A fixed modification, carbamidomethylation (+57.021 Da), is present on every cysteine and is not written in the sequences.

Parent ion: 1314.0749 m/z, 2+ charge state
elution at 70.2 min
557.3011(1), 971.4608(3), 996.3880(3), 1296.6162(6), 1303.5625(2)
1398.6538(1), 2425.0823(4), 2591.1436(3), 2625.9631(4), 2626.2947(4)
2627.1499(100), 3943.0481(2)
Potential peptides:
  SDPSMYTDVFSTPAASPDSNPEGVR | toss-up, 60%
Peak identities:
557.3011(1) <y5>, 971.4608(3) <?>, 996.3880(3) <b9>, 1296.6162(6) <y13>, 1303.5625(2) <?>
1398.6538(1) <?>, 2425.0823(4) <y23>, 2591.1436(3) <?>, 2625.9631(4) <?>, 2626.2947(4) <?>
2627.1499(100) <p>, 3943.0481(2) <?>

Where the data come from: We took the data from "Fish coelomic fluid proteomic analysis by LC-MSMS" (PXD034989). The protease used was trypsin. Acquired on timsTOF Pro.